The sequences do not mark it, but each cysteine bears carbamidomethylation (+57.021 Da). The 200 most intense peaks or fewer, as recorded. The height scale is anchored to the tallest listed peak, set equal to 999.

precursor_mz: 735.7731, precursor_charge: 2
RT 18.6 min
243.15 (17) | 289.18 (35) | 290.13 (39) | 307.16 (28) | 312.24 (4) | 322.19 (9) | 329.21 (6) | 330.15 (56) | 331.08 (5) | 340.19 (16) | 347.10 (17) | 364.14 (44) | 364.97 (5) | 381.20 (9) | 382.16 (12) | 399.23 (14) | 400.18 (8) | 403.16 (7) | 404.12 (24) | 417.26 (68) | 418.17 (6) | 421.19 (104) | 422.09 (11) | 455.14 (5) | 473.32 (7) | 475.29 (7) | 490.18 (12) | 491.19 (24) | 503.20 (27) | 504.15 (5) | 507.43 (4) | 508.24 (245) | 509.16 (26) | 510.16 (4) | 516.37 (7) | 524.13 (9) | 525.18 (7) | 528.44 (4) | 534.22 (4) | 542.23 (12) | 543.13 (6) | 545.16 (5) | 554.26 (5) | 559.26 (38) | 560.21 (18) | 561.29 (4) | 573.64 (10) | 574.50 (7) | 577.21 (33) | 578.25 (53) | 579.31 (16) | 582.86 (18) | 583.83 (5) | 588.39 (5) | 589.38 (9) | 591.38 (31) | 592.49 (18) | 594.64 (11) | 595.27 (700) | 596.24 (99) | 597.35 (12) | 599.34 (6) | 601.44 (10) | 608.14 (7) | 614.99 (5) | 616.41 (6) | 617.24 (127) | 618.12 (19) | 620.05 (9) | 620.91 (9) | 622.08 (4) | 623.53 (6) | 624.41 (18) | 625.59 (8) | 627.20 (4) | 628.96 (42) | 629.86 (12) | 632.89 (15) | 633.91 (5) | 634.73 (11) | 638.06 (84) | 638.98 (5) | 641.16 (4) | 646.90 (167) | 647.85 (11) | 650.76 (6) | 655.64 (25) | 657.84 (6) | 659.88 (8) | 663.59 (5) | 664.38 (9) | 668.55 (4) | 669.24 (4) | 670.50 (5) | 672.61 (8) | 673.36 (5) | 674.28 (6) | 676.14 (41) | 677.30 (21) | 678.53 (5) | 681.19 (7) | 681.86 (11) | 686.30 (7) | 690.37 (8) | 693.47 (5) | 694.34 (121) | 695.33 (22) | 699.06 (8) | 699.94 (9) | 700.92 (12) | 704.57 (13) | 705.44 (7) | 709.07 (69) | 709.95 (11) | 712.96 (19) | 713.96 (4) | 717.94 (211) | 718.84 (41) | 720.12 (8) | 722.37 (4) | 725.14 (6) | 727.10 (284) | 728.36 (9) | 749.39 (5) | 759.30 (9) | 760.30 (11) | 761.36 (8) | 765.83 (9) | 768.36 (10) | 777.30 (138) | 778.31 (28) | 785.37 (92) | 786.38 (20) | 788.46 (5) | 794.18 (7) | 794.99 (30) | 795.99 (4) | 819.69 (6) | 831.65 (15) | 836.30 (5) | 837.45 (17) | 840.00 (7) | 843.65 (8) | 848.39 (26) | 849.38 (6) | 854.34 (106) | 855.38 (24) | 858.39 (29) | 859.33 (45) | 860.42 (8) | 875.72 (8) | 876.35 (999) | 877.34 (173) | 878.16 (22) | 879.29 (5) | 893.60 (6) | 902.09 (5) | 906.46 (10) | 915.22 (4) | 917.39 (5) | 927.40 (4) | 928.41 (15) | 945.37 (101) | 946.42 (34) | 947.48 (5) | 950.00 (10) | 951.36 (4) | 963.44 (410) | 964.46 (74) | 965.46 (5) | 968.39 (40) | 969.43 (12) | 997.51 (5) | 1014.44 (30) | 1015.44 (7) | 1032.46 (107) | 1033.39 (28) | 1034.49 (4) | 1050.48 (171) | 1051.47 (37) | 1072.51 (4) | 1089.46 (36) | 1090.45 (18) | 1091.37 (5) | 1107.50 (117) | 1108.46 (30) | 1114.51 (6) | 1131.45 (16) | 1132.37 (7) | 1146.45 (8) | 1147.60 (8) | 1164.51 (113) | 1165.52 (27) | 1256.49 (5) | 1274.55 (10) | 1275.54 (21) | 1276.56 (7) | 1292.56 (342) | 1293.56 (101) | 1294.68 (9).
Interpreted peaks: 876.35 b7, 595.27 y6, 963.44 b8, 1292.56 b12, 727.10 precursor-H2O++, 508.24 y5, 877.34 b7 M+1, 1050.48 b9, 646.90 b12++, 777.30 b6, 617.24 b5, 694.34 y7, 1107.50 b10, 1164.51 b11, 1032.46 b9-H2O, 854.34 y8, 421.19 y4, 1293.56 b12 M+1, 945.37 b8-H2O, 596.24 y6 M+1, 964.46 b8 M+1, 578.25 y6-NH3, 859.33 b7-NH3, 364.14 y3, 968.39 y9, 290.13 y2-NH3, 1051.47 b9 M+1, 1089.46 b10-H2O, 289.18 y2-H2O, 577.21 y6-H2O, 1108.46 b10 M+1, 858.39 b7-H2O, 307.16 y2, 778.31 b6 M+1, 503.20 b4, 1165.52 b11 M+1, 509.16 y5 M+1, 848.39 a7, 491.19 y5-NH3, 404.12 y4-NH3, 855.38 y8 M+1, 695.33 y7 M+1, 1275.54 b12-NH3, 618.12 b5 M+1, 579.31 y6-NH3 M+1, 969.43 y9 M+1, 422.09 y4 M+1, 860.42 b7-NH3 M+1, 1276.56 b12-NH3 M+1, 364.97 y3 M+1, 504.15 b4 M+1
Putative peptide: SDHYNCVSSGGQC
Estimated probability: 99%
PTMs: only the fixed ones
Chemical formula: C56H83N19O24S2
Monoisotopic mass: 1469.5300 Da
Precursor error: +1.1 ppm
Share of listed intensity explained: 73%
Bond coverage: 9 of 12
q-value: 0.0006
Protein: Beta-defensin 1 (DEFB1, P60022)
Precursor neutral mass: 1469.532 Da
Cleavage: one end was not made by the enzyme

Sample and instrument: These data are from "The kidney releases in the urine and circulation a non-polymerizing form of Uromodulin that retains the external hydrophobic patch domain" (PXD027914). The biological material was derived from Homo sapiens. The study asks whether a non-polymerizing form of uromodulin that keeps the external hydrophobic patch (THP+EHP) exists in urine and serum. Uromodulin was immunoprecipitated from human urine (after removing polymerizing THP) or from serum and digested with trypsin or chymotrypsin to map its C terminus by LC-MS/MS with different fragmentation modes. The sample: method: Orbitrap Fusion Lumos, trypsin digest, CID. The protease here was trypsin. These are CID spectra. The fragment scans are low resolution (about ±0.5 m/z).